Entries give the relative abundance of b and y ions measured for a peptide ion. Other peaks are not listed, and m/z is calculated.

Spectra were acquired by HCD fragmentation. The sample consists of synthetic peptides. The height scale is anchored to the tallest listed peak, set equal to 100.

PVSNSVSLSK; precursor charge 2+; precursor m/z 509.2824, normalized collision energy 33
1. 147.113:6 = y1+
2. 197.128:29 = b2+
3. 234.145:12 = y2+
4. 284.160:6 = b3+
5. 347.229:5 = y3+
6. 398.203:1 = b4+
7. 434.261:15 = y4+
8. 485.235:2 = b5+
9. 533.329:4 = y5+
10. 620.361:6 = y6+
11. 671.336:2 = b7+
12. 734.404:9 = y7+
13. 821.436:100 = y8+
14. 920.505:27 = y9+

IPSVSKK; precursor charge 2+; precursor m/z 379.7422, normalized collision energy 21
1. 147.113:86 = y1+
2. 298.176:42 = b3+
3. 461.308:100 = y4+
4. 612.372:60 = b6+

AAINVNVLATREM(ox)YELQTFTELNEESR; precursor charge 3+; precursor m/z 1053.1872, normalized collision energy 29
1. 143.081:10 = b2+
2. 175.119:31 = y1+
3. 256.166:35 = b3+
4. 262.151:33 = y2+
5. 370.208:52 = b4+
6. 391.194:20 = y3+
7. 469.277:37 = b5+
8. 520.236:15 = y4+
9. 583.320:11 = b6+
10. 634.279:47 = y5+
11. 682.388:39 = b7+
12. 747.363:68 = y6+
13. 795.472:10 = b8+
14. 846.425:20 = b15++
15. 866.509:9 = b9+
16. 876.406:55 = y7+
17. 977.453:94 = y8+
18. 1017.520:12 = b18++
19. 1096.002:11 = y17++
20. 1124.522:80 = y9+
21. 1141.578:11 = b20++
22. 1146.526:42 = y18++
23. 1182.045:36 = y19++
24. 1225.570:100 = y10+
25. 1238.587:84 = y20++
26. 1288.121:26 = y21++
27. 1345.142:76 = y22++
28. 1353.628:43 = y11+
29. 1451.698:27 = y24++
30. 1466.712:22 = y12+
31. 1595.755:8 = y13+
32. 1691.842:7 = b15+

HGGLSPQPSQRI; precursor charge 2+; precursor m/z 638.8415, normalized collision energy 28
1. 195.088:55 = b2+
2. 252.109:10 = b3+
3. 365.193:37 = b4+
4. 452.225:54 = b5+
5. 573.294:17 = b11++
6. 600.346:38 = y5+
7. 677.337:25 = b7+
8. 825.458:100 = y7+
9. 912.490:60 = y8+
10. 1025.574:9 = y9+
11. 1082.595:54 = y10+
12. 1139.617:79 = y11+

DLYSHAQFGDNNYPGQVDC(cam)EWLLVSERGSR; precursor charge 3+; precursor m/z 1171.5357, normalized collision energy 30
1. 175.119:20 = y1+
2. 229.118:32 = b2+
3. 238.140:14 = y4++
4. 319.172:12 = y3+
5. 346.178:16 = y6++
6. 392.182:14 = b3+
7. 395.712:12 = y7++
8. 452.254:19 = y8++
9. 475.274:11 = y4+
10. 508.796:13 = y9++
11. 601.836:26 = y10++
12. 616.273:37 = b5+
13. 666.357:6 = y11++
14. 687.310:61 = b6+
15. 691.348:14 = y6+
16. 746.372:90 = y12++
17. 790.417:8 = y7+
18. 803.886:20 = y13++
19. 815.368:42 = b7+
20. 853.420:15 = y14++
21. 917.449:8 = y15++
22. 945.960:19 = y16++
23. 962.437:13 = b8+
24. 994.486:100 = y17++
25. 1019.458:6 = b9+
26. 1076.018:27 = y18++
27. 1133.039:15 = y19++
28. 1134.485:15 = b10+
29. 1190.061:81 = y20++
30. 1202.664:9 = y10+
31. 1247.574:16 = y21++
32. 1276.085:49 = y22++
33. 1349.619:66 = y23++
34. 1362.571:8 = b12+
35. 1413.649:46 = y24++
36. 1449.167:77 = y25++
37. 1491.737:25 = y12+
38. 1517.697:14 = y26++
39. 1525.634:11 = b13+
40. 1561.213:14 = y27++